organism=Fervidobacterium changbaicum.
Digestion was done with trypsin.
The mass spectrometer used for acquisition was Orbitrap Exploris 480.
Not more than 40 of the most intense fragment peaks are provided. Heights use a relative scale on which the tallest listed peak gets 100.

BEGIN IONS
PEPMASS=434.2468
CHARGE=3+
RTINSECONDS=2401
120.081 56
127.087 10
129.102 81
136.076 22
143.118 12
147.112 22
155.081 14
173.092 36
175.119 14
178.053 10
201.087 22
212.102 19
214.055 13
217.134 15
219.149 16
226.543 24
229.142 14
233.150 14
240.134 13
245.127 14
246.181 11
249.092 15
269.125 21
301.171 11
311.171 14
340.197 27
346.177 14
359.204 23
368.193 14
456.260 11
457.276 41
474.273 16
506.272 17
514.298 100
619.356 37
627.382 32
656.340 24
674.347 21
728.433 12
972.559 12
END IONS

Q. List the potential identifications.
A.
#1 AEKPFTLGPNVK [99%]

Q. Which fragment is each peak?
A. F immonium = 120.08 | internal GP-CO = 127.09 | y1-H2O = 129.10 | y1 = 147.11 | internal GP = 155.08 | a2 = 173.09 | b2 = 201.09 | internal PN = 212.10 | internal PF-CO = 217.13 | y4(2+) = 229.14 | internal PF = 245.13 | y2 = 246.18 | internal GPN = 269.13 | b3-H2O = 311.17 | internal PFT = 346.18 | internal GPNV = 368.19 | y4 = 457.28 | internal KPFT = 474.27 | y5 = 514.30 | y6 = 627.38 | b6-H2O = 656.34 | b6 = 674.35 | y7 = 728.43 | y9 = 972.56

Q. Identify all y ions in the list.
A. y1, y2, y4, y5, y6, y7 and y9.

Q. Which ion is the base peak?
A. The ion y5 gives the peak at m/z 514.298; it corresponds to the last 5 residues (GPNVK), charge 1+.

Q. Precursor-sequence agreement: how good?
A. The m/z calculates to 434.2468, so the error is -0.1 ppm.

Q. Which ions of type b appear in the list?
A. b2 and b6.